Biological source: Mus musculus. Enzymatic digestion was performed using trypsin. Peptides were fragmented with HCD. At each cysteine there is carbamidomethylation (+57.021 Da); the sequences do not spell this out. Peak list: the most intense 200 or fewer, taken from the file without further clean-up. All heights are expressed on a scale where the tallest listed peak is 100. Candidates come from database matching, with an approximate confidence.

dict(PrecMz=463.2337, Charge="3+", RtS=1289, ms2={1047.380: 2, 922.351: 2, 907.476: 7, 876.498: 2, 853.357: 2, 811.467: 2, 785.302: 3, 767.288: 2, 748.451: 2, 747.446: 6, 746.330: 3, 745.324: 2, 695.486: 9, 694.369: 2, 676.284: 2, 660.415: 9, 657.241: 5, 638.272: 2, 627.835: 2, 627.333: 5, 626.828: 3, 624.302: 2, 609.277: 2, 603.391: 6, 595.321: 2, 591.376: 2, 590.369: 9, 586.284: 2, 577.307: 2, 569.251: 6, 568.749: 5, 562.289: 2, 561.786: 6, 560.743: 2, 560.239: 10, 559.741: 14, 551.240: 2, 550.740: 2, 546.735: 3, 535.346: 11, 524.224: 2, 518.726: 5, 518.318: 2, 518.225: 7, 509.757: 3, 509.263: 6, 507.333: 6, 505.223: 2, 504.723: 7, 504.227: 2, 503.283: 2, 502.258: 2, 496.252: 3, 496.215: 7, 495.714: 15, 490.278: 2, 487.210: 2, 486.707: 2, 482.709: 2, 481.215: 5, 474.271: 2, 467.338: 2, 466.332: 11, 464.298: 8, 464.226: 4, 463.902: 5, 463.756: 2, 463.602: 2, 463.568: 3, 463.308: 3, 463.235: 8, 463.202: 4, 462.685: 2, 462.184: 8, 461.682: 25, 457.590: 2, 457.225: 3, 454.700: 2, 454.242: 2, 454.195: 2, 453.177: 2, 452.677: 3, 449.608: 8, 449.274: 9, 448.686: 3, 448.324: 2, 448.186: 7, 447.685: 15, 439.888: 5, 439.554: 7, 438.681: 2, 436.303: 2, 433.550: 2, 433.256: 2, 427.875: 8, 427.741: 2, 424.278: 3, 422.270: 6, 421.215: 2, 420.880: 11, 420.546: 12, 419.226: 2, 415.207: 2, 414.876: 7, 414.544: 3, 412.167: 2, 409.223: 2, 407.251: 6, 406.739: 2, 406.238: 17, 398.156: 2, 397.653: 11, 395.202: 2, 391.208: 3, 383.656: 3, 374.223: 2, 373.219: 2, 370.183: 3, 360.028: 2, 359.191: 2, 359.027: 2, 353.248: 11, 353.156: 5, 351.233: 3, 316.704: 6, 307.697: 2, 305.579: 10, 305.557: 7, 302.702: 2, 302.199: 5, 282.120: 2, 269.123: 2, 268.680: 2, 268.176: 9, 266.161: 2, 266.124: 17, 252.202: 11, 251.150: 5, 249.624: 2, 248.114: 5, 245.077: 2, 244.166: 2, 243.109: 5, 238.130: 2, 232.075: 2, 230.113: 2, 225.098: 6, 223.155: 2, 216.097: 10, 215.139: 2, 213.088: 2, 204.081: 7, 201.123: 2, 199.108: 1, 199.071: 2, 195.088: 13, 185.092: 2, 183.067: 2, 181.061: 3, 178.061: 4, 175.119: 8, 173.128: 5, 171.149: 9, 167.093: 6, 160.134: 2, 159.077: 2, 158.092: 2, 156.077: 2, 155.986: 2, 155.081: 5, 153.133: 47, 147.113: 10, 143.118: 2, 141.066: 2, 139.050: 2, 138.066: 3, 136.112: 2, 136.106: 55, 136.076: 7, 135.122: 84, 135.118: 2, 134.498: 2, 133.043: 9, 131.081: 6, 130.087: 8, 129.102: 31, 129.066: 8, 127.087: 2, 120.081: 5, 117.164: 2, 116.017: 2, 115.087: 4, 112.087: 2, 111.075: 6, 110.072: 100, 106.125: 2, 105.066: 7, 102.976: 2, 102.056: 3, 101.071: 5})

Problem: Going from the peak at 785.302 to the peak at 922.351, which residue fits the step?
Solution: Delta = 137.049; match: histidine (H) (residue mass 137.059).

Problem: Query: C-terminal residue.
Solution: K (lysine).

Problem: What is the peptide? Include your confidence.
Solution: AGHSQCSGHLTVK(+6.02) (0.99)

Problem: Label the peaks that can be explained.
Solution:
m/z 101.071: a2
m/z 110.072: immonium H
m/z 111.075: immonium H 13C
m/z 129.066: b2
m/z 133.043: immonium C(cam)
m/z 135.122: y1-H2O
m/z 136.106: y1-NH3
m/z 153.133: y1
m/z 167.093: GH-CO internal
m/z 173.128: TV-CO internal
m/z 195.088: GH internal
m/z 201.123: TV internal
m/z 215.139: LT internal
m/z 216.097: SQ internal
m/z 223.155: HL-CO internal
m/z 225.098: HS internal
m/z 238.130: a3
m/z 248.114: b3-H2O
m/z 251.150: HL internal
m/z 252.202: y2
m/z 266.124: b3
m/z 282.120: GHS internal
m/z 302.199: y5++
m/z 302.702: y5++ 13C
m/z 353.156: b4
m/z 353.248: y3
m/z 374.223: y7++
m/z 395.202: SGHL internal
m/z 420.546: y11+++
m/z 420.880: y11+++ 13C
m/z 421.215: y11+++ 13C2
m/z 439.554: y12+++
m/z 439.888: y12+++ 13C
m/z 448.324: y4-H2O
m/z 452.677: b9-H2O++
m/z 453.177: b9-H2O++ 13C
m/z 454.242: y8++
m/z 457.225: p-H2O+++
m/z 463.235: p+++
m/z 463.568: p+++ 13C
m/z 466.332: y4
m/z 467.338: y4 13C
m/z 481.215: b5
m/z 509.263: y9-H2O++
m/z 509.757: y9-NH3++
m/z 518.225: b10++
m/z 518.726: b10++ 13C
m/z 559.741: b11-H2O++
m/z 560.239: b11-H2O++ 13C
m/z 560.743: b11-H2O++ 13C2
m/z 561.786: y10++
m/z 562.289: y10++ 13C
m/z 568.749: b11++
m/z 569.251: b11++ 13C
m/z 603.391: y5
m/z 609.277: b12-H2O++
m/z 660.415: y6
m/z 747.446: y7
m/z 748.451: y7 13C
m/z 767.288: b8-H2O
m/z 785.302: b8
m/z 907.476: y8
m/z 922.351: b9